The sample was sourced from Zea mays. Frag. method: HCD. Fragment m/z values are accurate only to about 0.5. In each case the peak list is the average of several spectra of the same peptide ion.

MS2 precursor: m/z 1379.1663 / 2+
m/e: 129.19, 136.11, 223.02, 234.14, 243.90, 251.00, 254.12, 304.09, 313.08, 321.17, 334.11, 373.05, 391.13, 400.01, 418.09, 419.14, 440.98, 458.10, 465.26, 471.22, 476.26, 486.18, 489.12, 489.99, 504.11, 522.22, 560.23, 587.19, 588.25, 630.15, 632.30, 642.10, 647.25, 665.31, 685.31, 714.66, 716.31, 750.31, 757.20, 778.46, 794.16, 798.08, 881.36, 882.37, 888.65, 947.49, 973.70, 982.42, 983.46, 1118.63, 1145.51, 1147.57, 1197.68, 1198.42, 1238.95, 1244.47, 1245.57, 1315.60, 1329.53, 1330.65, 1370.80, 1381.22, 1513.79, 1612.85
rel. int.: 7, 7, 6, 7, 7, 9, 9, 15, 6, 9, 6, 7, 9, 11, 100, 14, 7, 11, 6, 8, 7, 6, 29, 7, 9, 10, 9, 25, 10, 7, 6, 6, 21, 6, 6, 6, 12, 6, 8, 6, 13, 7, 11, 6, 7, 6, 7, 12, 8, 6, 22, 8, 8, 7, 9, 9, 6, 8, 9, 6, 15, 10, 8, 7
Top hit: SYITGYQASKDDLAVYTSFSAAPSSK
Confidence in the match: 0.99
Competing matches: -
Molecular formula: C123H185N29O43
Calculated monoisotopic mass: 2756.3181 Da
Cleavages seen: 18 of 25
Stretches of unproven order: S1-Y2, Q7-D12, S25-K26
Interpreted peaks: y2 = 234.14 | y3 = 321.17 | y4 = 418.09 | y5 = 489.12 | y6 = 560.23 | y7 = 647.25 | y8 = 794.16 | y9 = 881.36 | y10 = 982.42 | y11 = 1145.51 | y12 = 1244.47 | y13 = 1315.60 | y21++ = 1118.63 | y23++ = 1197.68 | b2 = 251.00 | b4 = 465.26 | b5 = 522.22 | b6 = 685.31 | b12 = 1329.53 | b14 = 1513.79 | b14++ = 757.20 | b15 = 1612.85 | y3-NH3 = 304.09 | y5-H2O = 471.22 | y7-NH3 = 630.15 | b5-H2O = 504.11 | a2 = 223.02 | Y immonium = 136.11 | y4 iso1 = 419.14 | y5 iso1 = 489.99 | y9 iso1 = 882.37 | y10 iso1 = 983.46 | y12 iso1 = 1245.57 | b12 iso1 = 1330.65